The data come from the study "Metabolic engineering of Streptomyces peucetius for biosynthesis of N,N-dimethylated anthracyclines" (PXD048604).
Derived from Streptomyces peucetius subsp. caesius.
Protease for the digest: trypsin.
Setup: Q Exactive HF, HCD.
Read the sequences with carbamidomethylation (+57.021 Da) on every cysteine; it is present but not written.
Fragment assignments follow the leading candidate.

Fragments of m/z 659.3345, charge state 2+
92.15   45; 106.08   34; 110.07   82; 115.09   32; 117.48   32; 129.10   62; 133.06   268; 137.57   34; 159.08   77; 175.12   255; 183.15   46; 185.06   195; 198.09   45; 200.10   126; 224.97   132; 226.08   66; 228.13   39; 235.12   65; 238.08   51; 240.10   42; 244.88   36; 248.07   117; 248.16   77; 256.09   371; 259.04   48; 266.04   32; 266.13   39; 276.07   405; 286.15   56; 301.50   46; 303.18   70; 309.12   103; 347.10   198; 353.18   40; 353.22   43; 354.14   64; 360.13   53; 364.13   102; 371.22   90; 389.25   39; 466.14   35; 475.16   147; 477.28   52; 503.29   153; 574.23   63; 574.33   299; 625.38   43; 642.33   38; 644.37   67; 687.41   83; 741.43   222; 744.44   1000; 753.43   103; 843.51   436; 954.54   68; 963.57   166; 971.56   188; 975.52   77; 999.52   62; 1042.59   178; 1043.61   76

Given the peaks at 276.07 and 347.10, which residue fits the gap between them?
Between the peaks lies a gap of 71.03, matching alanine (A), for which the residue mass is 71.04.

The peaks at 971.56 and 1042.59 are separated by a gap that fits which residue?
The peaks are 71.03 apart, matching alanine (A) with residue mass 71.04.

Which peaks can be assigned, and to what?
int(AS) (159.08), y(1) (175.12), int(AQ) (200.10), int(QV) (228.13), a(2) (248.07), b(2) (276.07), y(2)-NH3 (286.15), y(2) (303.18), b(3) (347.10), int(CAQ) (360.13), b(4) (475.16), y(9)-H2O^2 (477.28), y(4) (503.29), b(5) (574.23), y(5) (574.33), y(6) (687.41), y(7) (744.44), y(8) (843.51), y(9)-NH3 (954.54), y(9) (971.56), y(10) (1042.59)

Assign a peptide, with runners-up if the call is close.
- DCAQVGIASIQR | confident